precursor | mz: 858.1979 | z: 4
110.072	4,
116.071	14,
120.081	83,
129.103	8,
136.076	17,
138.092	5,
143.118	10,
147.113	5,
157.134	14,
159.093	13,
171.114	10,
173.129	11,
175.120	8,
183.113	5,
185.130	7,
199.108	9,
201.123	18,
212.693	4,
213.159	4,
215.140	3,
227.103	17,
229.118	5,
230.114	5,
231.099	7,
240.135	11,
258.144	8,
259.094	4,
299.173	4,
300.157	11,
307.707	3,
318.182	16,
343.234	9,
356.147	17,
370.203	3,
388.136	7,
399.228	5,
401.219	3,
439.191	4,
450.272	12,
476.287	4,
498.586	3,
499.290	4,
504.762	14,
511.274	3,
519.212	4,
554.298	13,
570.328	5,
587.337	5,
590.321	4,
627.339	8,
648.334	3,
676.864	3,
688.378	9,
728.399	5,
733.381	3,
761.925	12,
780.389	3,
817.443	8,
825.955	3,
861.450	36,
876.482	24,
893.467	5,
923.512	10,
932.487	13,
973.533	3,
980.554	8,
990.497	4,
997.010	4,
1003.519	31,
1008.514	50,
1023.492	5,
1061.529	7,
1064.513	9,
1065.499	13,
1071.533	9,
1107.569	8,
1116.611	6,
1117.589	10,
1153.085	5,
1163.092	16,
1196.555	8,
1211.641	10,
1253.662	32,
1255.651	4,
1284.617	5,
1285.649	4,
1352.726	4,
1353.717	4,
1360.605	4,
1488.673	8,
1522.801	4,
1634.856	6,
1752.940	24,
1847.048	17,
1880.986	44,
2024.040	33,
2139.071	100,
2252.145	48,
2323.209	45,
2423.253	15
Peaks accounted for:
y1: 147.113
y4: 450.272
y5: 587.337
y6: 688.378
y9: 1003.519
y10: 1116.611
y11: 1253.662
y11++: 627.339
y12: 1352.726
y12++: 676.864
y14++: 761.925
y15++: 825.955
y16++: 876.482
y17: 1880.986
y18: 2024.040
y19: 2139.071
y20: 2252.145
y21: 2323.209
y22++: 1211.641
b2: 201.123
b3: 258.144
b5: 499.290
b6: 570.328
b7: 733.381
b9: 861.450
b10: 1008.514
b11: 1107.569
y1-H2O: 129.103
y15-NH3++: 817.443
y17-NH3++: 932.487
y19-NH3++: 1061.529
y20-H2O++: 1117.589
y21-H2O++: 1153.085
b2-H2O: 183.113
b3-H2O: 240.135
b10-H2O: 990.497
a2: 173.129
int GL-CO: 143.118
int AL-CO: 157.134
int GL: 171.114
int AL: 185.130
int LV: 213.159
int LD: 229.118
int TQ: 230.114
int ET: 231.099
int DE[Methyl]: 259.094
int GLQ: 299.173
int ALD: 300.157
int AFV: 318.182
int DE[Methyl]E: 388.136
imm(H): 110.072
imm(F): 120.081
imm(Y): 136.076
Proposed peptide: VTGLQAYGAFVALDE[Methyl]ETQGLVHISEVTHGFVK
Reliability: 40%
Next best: VTGLQAYGAFVALDEE[Methyl]TQGLVHISEVTHGFVK 35%; VTGLQAYGAFVALD[Methyl]EETQGLVHISEVTHGFVK 15%
Source protein: General stress protein 13 (yugI, P80870)
Species: Bacillus subtilis

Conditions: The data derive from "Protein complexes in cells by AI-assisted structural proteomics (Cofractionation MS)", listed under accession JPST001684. Species sampled: Bacillus subtilis subsp. subtilis str. 168. Experimental condition: strain: 168. The proteins were cleaved with trypsin. MS used: Q Exactive.